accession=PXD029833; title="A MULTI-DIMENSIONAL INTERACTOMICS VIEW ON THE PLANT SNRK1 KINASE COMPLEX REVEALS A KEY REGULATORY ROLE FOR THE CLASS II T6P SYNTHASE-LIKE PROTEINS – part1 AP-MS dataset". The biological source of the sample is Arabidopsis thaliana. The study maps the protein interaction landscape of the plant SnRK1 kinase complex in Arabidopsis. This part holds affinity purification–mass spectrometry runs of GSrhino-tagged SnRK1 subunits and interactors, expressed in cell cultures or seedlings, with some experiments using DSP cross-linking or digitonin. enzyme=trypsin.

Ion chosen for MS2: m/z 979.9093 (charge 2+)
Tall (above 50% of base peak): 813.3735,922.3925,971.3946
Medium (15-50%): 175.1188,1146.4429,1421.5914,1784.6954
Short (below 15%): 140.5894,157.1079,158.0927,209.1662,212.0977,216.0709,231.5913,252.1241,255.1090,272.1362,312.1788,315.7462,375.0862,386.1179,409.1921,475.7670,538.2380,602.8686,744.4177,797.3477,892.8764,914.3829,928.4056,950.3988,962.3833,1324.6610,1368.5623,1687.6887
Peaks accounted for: [(157.1079, "y1-H2O"), (158.0927, "y1-NH3"), (175.1188, "y1"), (255.1090, "b2-NH3"), (272.1362, "b2"), (312.1788, "y2"), (409.1921, "b3"), (538.2380, "b4"), (813.3735, "y6"), (922.3925, "y15²⁺"), (928.4056, "y7"), (971.3946, "p-NH3²⁺"), (1146.4429, "b10"), (1421.5914, "y12"), (1687.6887, "y14"), (1784.6954, "b15")]
Possible peptides: {"DRHESGGYEDSYHNHR": "high, 99%"}
Calculated mass: 1957.8052 Da; Explained intensity: 84%; Bond coverage: 8 of 15; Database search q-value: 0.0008; Measured neutral mass: 1957.804 Da; Residues the ladder does not order: S5-E9, S11-N14